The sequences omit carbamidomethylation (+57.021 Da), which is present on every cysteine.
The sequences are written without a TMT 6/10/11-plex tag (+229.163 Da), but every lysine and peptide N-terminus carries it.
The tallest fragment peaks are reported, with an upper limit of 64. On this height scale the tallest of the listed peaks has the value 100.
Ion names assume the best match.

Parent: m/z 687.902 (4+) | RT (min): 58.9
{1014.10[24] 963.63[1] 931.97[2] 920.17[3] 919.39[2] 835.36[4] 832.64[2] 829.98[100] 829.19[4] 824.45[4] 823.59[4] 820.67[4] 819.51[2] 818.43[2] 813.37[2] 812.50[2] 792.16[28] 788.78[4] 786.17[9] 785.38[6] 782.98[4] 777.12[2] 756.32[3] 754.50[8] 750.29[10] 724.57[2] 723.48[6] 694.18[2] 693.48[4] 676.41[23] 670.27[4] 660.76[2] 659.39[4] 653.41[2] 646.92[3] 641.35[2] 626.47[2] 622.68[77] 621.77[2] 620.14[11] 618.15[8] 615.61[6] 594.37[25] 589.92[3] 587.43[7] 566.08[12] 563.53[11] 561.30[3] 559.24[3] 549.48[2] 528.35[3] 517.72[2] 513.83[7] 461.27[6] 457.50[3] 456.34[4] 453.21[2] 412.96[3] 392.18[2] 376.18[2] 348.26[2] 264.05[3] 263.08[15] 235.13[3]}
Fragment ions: 263.08 is y2, 376.18 is y3, 723.48 is y6, 559.24 is b3, 824.45 is b5, 456.34 is b6^2+, 513.83 is b7^2+, 563.53 is b8^2+, 620.14 is b9^2+, 693.48 is b10^2+, 750.29 is b11^2+, 785.38 is b12^2+, 676.41 is b14^3+, 754.50 is b16^3+, 829.98 is b18^3+, 724.57 is y6 iso1
Interpretation: ETVQHSDVLFLAVKPHIIPF, 0.99
PTMs: only the fixed ones; Calculated monoisotopic mass: 2747.5780 Da; Matched intensity: 42%; Cleavages seen: 13 of 19; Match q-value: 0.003; Protein: Pyrroline-5-carboxylate reductase 1, mitochondrial (PYCR1, P32322); Taxon: Homo sapiens; Observed mass: 2747.579 Da

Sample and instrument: Sample: Homo sapiens. Sample details: material: cell line lysate. Peptides were produced with trypsin as the protease. The mass spectrometer used was Orbitrap Fusion, with CID as the fragmentation method. Fragment m/z values are accurate only to about 0.5.